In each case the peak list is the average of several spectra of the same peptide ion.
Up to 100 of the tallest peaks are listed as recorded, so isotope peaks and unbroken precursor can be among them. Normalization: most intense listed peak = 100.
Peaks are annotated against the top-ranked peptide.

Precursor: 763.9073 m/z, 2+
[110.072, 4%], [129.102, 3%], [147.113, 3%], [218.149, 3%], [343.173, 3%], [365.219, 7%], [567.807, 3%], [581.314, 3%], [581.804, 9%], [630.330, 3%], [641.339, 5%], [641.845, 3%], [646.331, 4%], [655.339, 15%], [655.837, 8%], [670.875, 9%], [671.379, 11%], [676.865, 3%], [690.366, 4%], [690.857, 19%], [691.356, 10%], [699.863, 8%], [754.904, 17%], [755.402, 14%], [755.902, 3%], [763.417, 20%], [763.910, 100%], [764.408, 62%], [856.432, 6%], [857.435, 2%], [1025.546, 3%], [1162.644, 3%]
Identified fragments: y1 +K (147.113), y2 +A (218.149), y3 +F (365.219), y6 +AGH (630.330), y8 +PE (856.432), y12++ (670.875), b3 +AN[+0.9840]R (343.173), b6 +VTK (671.379), b10 (1025.546), b11++ +H (581.804), b12++ +F (655.339), b13++ +A (690.857), y1-H2O (129.102), b12-H2O++ (646.331), parent-H2O++ (754.904), parent++ (763.910), immonium H (110.072), b12++ M+1 (655.837), b13++ M+1 (691.356), parent-H2O++ M+1 (755.402), parent-H2O++ M+2 (755.902), parent++ M+1 (764.408), y8 M+1 (857.435)
Peptide candidates: {"AN[+0.9840]RVTKPEAGHFAK": 0.99}
Modifications: deamidation on N2; Monoisotopic mass: 1525.8001 Da; Cleavages seen: 8 of 13

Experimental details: The sample material stems from Escherichia coli. Fragment ions were generated by HCD.